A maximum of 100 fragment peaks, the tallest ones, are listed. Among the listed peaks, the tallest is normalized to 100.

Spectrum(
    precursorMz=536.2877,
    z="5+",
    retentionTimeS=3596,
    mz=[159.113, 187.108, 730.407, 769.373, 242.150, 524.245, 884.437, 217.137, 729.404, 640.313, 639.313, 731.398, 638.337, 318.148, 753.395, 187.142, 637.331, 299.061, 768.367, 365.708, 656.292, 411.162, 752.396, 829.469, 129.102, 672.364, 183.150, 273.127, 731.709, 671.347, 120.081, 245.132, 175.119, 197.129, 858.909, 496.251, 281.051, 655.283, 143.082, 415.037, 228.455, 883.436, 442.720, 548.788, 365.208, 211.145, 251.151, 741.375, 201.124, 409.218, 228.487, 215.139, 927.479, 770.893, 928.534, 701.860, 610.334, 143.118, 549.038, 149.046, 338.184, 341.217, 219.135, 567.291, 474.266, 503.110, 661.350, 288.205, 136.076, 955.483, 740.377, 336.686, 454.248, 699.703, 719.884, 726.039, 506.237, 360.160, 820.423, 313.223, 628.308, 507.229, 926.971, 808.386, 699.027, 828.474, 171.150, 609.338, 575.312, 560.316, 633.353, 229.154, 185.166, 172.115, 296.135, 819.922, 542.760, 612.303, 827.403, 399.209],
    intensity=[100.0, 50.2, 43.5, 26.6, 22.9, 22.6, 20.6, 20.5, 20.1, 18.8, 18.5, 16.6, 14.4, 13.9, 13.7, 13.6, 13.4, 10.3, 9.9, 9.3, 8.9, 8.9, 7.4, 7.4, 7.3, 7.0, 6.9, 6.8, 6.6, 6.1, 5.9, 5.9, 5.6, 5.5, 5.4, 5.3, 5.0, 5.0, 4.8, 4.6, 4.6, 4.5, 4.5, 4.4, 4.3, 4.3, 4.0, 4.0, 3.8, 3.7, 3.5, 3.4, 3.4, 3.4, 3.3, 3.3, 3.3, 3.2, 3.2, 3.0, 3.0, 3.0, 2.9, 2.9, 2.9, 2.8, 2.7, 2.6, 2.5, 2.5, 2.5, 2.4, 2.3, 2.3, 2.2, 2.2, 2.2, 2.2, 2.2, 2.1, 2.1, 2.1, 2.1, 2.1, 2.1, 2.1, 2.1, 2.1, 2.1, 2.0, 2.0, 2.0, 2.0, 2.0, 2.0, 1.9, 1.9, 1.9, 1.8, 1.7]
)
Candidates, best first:
- SVLSVPNKDVVHMQNDVERLEIR [90%]
Formula: C114H193N35O37S; Precursor error: +0.1 ppm; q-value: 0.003
Fragment assignments: a2 159.113 | y1 175.119 | b2 187.108 | y2 288.205 | y17+++ 699.027 | y11++ 701.860 | y13++ 819.922 | y13++ isotope 820.423 | y15++ 926.971 | y15++ isotope 927.479

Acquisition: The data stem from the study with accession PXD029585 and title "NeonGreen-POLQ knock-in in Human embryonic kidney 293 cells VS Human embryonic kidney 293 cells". Sample from Homo sapiens. Sample conditions: strain: HEK-293T; material: nuclear extract; extract: mNeonGreen-Trap immunoprecipitation. Digested with trypsin. How were the spectra acquired? On Orbitrap Exploris 480, using HCD.